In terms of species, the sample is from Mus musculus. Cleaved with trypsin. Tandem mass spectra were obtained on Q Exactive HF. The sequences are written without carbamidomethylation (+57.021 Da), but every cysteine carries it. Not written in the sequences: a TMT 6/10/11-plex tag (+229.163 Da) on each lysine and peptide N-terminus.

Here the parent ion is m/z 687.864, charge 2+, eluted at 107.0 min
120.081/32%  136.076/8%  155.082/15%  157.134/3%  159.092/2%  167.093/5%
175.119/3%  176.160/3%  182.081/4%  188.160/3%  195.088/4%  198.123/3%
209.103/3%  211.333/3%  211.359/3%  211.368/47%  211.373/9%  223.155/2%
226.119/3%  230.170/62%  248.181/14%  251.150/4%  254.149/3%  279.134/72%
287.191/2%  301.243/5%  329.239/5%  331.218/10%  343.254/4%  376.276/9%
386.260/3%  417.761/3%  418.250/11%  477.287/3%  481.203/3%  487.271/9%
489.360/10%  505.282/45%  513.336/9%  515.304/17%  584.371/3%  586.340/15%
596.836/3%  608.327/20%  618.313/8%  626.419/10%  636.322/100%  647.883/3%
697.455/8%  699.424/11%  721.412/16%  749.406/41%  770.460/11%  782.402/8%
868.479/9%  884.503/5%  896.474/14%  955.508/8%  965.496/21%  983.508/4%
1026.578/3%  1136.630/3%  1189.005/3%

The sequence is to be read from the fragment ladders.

The 2+ precursor ion, m/z 687.864, has neutral mass 1373.713 Da.

b ladder from the N-terminus, baseline proton = 1.007:
b1 331.218: +330.211 = T with the terminal +229.16
b2 418.250: +87.032 = S
b3 505.282: +87.032 = S
b4 636.322: +131.040 = M
b5 749.406: +113.084 = L/I
b6 896.474: +147.068 = F
b7 983.508: +87.034 = S
Beyond the last b ion, up to the whole peptide (MH+, less water): 373.20 = a gap of unknown composition

Sequence with mass gaps: TSSMLFS[373.20]. L = Leu or Ile.

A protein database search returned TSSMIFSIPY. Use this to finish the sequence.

IPY weighs 373.200, for the gap of 373.20.
The whole peptide comes to 1373.710 Da, against 1373.713 measured.

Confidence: confident, 99%
Marked peaks:
120.081,immonium F
136.076,immonium Y
182.081,y1
230.170,whole tag
279.134,y2
331.218,b1
418.250,b2
477.287,a3
487.271,b3-18
505.282,b3
608.327,a4
618.313,b4-18
636.322,b4
721.412,a5
749.406,b5
868.479,a6
896.474,b6
955.508,a7
965.496,b7-18
983.508,b7